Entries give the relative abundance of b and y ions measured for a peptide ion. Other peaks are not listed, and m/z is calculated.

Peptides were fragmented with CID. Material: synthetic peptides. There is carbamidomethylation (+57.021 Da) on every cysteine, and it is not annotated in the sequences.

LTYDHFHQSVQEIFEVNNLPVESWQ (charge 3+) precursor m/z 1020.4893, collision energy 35
333.156 4 y2
389.182 1 b6 2+
420.188 3 y3
493.229 1 b4
521.741 1 b8 2+
549.230 6 y4
614.791 3 b10 2+
630.288 1 b5
648.299 1 y5
678.820 12 b11 2+
743.341 43 b12 2+
745.352 100 y6
777.357 1 b6
799.884 66 b13 2+
858.436 19 y7
873.418 30 b14 2+
914.416 4 b7
937.939 77 b15 2+
972.479 19 y8
1042.474 2 b8
1044.495 21 b17 2+
1086.521 48 y9
1129.506 3 b9
1185.590 16 y10
1206.585 8 b20 2+
1228.575 5 b10
1284.119 1 y21 2+
1314.632 16 y11
1341.633 1 y22 2+
1356.633 14 b11
1461.701 22 y12
1473.688 1 y24 2+
1485.676 1 b12
1574.785 3 y13
1598.760 3 b13
1703.828 2 y14
1831.886 2 y15
1874.871 1 b15
1973.939 1 b16

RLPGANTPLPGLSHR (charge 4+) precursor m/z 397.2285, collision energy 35
156.593 3 y2 2+
171.436 2 y4 3+
175.119 5 y1
184.126 1 b3 2+
200.109 9 y3 2+
222.794 2 y6 3+
248.156 7 b5 2+
256.651 5 y4 2+
260.489 13 y7 3+
270.192 10 b2
285.161 7 y5 2+
292.840 17 y8 3+
305.177 4 b6 2+
312.178 22 y2
333.688 39 y6 2+
355.701 20 b7 2+
364.537 6 y10 3+
367.245 9 b3
390.230 17 y7 2+
399.210 15 y3
404.227 1 b8 2+
407.223 1 y12 3+
424.267 29 b4
438.756 100 y8 2+
439.574 11 y13 3+
471.265 2 b14 3+
477.269 2 y14 3+
489.280 9 y9 2+
495.304 28 b5
509.296 2 b10 2+
512.294 13 y4
537.806 55 b11 2+
546.301 11 y10 2+
569.315 4 y5
594.348 10 b12 2+
609.347 22 b6
610.331 6 y12 2+
658.857 1 y13 2+
666.368 17 y6
706.394 1 b14 2+
710.394 1 b7
715.399 1 y14 2+
779.452 1 y7
876.505 1 y8

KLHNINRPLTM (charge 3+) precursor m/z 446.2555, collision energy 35
150.058 16 y1
190.126 2 b3 2+
242.186 1 b2
247.148 3 b4 2+
251.106 11 y2
303.690 21 b5 2+
309.176 1 y5 2+
360.711 3 b6 2+
366.197 1 y6 2+
379.245 4 b3
422.739 2 y7 2+
438.762 12 b7 2+
461.243 6 y4
479.761 2 y8 2+
487.288 1 b8 2+
493.288 3 b4
543.830 33 b9 2+
548.290 4 y9 2+
594.354 100 b10 2+
604.832 9 y10 2+
617.344 3 y5
720.415 1 b6
731.387 27 y6
844.471 1 y7
876.516 1 b7
958.514 1 y8

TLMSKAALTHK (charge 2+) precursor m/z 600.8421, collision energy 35
215.139 20 b2
281.157 1 b5 2+
284.172 7 y2
285.174 2 y5 2+
320.692 1 y6 2+
346.180 6 b3
352.194 1 b7 2+
385.219 19 y3
428.256 11 y8 2+
433.212 10 b4
459.260 2 b9 2+
493.776 100 y9 2+
498.303 20 y4
527.789 31 b10 2+
550.318 16 y10 2+
561.307 16 b5
569.341 52 y5
632.344 13 b6
640.378 58 y6
703.381 18 b7
768.473 26 y7
816.465 21 b8
855.505 49 y8
917.512 14 b9
986.545 47 y9
1054.571 29 b10
1099.629 1 y10

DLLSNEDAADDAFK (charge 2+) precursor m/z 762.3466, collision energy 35
229.118 10 b2
294.181 7 y2
342.202 18 b3
365.218 5 y3
369.177 1 y7 2+
429.234 10 b4
480.245 14 y4
491.212 1 y9 2+
543.277 3 b5
548.233 2 y10 2+
591.749 4 y11 2+
595.272 32 y5
648.291 94 y12 2+
666.309 30 y6
672.320 20 b6
704.833 3 y13 2+
737.346 25 y7
787.347 6 b7
852.373 56 y8
858.384 10 b8
929.421 14 b9
981.416 29 y9
1044.448 8 b10
1095.459 41 y10
1159.475 4 b11
1182.491 100 y11
1230.512 7 b12
1295.575 11 y12
1377.580 8 b13

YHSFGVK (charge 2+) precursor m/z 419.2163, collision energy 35
147.113 6 y1
225.639 1 y4 2+
246.181 1 y2
268.119 1 b4 2+
301.130 72 b2
303.203 3 y3
337.685 74 y6 2+
346.164 1 b6 2+
388.162 4 b3
450.271 8 y4
535.230 1 b4
537.303 100 y5
592.251 2 b5
674.362 11 y6
691.320 16 b6

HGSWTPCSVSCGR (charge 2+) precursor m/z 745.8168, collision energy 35
232.140 3 y2
282.120 5 b3
333.155 1 y6 2+
333.653 1 b6 2+
392.171 2 y3
413.171 4 y7 2+
457.185 1 b8 2+
461.697 3 y8 2+
468.199 10 b4
479.203 13 y4
512.221 5 y9 2+
569.247 18 b5
578.271 4 y5
648.777 2 y11 2+
658.761 4 b12 2+
665.304 8 y6
666.299 4 b6
677.287 4 y12 2+
825.334 3 y7
826.330 4 b7
913.362 2 b8
922.387 100 y8
1012.431 4 b9
1023.435 25 y9
1099.463 1 b10
1209.514 18 y10
1259.493 1 b11
1296.546 31 y11
1316.515 4 b12
1353.567 14 y12

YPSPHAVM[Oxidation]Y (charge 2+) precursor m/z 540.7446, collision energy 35
182.081 6 y1
261.123 11 b2
291.637 1 b5 2+
327.156 1 b6 2+
329.117 29 y2
348.155 4 b3
367.171 1 y6 2+
376.690 5 b7 2+
410.687 4 y7 2+
428.185 9 y3
445.208 1 b4
450.208 100 b8 2+
459.213 58 y8 2+
499.222 10 y4
582.267 10 b5
636.281 7 y5
653.304 11 b6
733.334 8 y6
752.373 32 b7
820.366 20 y7
899.408 10 b8
917.419 7 y8

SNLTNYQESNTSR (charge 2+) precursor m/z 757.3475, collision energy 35
262.151 11 y2
315.166 14 b3
347.162 1 y6 2+
363.199 26 y3
411.191 1 y7 2+
416.214 16 b4
477.242 30 y4
492.723 1 y8 2+
530.257 10 b5
549.744 2 y9 2+
564.274 49 y5
600.268 8 y10 2+
656.810 52 y11 2+
693.316 100 y6
693.320 100 b6
713.831 7 y12 2+
821.375 89 y7
821.379 89 b7
950.421 14 b8
984.438 58 y8
1037.453 9 b9
1098.481 57 y9
1151.496 9 b10
1199.529 49 y10
1252.544 10 b11
1312.613 4 y11
1339.576 6 b12

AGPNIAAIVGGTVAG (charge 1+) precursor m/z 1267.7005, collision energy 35
453.246 4 b5
524.283 3 b6
560.304 2 y7
595.320 5 b7
673.388 5 y8
708.404 17 b8
744.425 3 y9
807.472 43 b9
815.462 2 y10
864.494 17 b10
921.515 19 b11
928.546 1 y11
1022.563 25 b12
1042.589 1 y12
1121.631 65 b13
1139.642 5 y13
1192.668 100 b14

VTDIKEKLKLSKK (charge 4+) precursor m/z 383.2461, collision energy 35
138.108 4 y2 2+
147.113 15 y1
159.113 1 y4 3+
181.624 2 y3 2+
201.123 35 b2
238.166 7 y4 2+
239.506 1 y6 3+
272.160 2 b7 3+
275.208 1 y2
282.204 2 y7 3+
302.213 4 y5 2+
309.855 4 b8 3+
316.150 55 b3
325.218 4 y8 3+
352.553 5 b9 3+
358.755 14 y6 2+
362.240 25 y3
367.917 21 y9 3+
390.248 1 b10 3+
419.259 4 b11 3+
422.803 9 y7 2+
461.957 61 b12 3+
464.279 3 b8 2+
475.324 100 y4
487.324 39 y8 2+
528.327 10 b9 2+
551.371 39 y9 2+
557.329 1 b5
603.419 4 y5
607.913 15 y10 2+
628.385 2 b11 2+
665.427 1 y11 2+
686.372 1 b6
692.432 1 b12 2+
716.503 2 y6
814.467 1 b7
844.598 1 y7
927.551 1 b8
973.640 1 y8
1055.646 1 b9

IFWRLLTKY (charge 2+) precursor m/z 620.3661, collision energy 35
182.081 3 y1
261.160 12 b2
302.174 1 b4 2+
310.176 17 y2
319.200 1 y5 2+
397.250 1 y6 2+
411.224 20 y3
415.258 1 b6 2+
447.239 2 b3
465.782 2 b7 2+
490.290 26 y7 2+
524.308 5 y4
529.829 30 b8 2+
563.824 38 y8 2+
603.340 18 b4
637.392 4 y5
716.424 18 b5
793.493 8 y6
829.508 100 b6
930.556 88 b7
979.572 37 y7
1058.651 16 b8
1126.641 4 y8